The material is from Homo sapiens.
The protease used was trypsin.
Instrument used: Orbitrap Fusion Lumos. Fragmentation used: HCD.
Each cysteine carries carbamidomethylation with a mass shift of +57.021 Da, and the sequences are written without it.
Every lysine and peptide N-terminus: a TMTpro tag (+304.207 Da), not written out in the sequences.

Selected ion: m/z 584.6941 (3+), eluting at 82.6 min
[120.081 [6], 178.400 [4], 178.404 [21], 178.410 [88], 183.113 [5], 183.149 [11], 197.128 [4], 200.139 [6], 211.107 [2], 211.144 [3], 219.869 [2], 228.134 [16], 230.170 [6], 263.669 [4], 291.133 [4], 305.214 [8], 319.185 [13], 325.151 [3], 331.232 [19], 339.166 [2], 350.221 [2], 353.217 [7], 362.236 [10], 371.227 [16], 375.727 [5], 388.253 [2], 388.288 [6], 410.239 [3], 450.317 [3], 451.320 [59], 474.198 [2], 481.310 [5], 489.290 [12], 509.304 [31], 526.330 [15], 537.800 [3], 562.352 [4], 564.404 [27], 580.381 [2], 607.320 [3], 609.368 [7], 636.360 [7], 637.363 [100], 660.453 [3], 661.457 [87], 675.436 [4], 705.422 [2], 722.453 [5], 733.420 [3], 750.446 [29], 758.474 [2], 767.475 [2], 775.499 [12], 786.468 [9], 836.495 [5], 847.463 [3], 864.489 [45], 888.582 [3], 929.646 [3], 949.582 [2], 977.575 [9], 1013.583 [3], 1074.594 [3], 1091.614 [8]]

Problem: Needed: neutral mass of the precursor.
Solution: 1751.060 Da, from (m/z − 1.00728) × 3.

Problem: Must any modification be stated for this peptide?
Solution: Nope.

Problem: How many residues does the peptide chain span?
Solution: Its length is 10 residues.

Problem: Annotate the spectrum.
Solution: 451.320 y1, 564.404 y2, 661.457 y3, 331.232 y3 2+, 775.499 y4, 388.253 y4 2+, 888.582 y5, 362.236 b1, 509.304 b2, 637.363 b3, 750.446 b4, 864.489 b5, 977.575 b6, 1091.614 b7, 758.474 y4-NH3, 733.420 b4-NH3, 847.463 b5-NH3, 1074.594 b7-NH3, 481.310 a2, 609.368 a3, 722.453 a4, 836.495 a5, 949.582 a6, 183.149 int. PL-CO, 200.139 int. IN-CO, 211.144 int. PL, 228.134 int. IN, 120.081 imm. F, 305.214 whole tag

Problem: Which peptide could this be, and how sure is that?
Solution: GFQINLNPLK [firm]

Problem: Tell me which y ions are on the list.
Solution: y1, y2, y3, y4 and y5.

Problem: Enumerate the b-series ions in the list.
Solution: b1, b2, b3, b4, b5, b6 and b7.

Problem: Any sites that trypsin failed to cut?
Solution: The peptide contains none.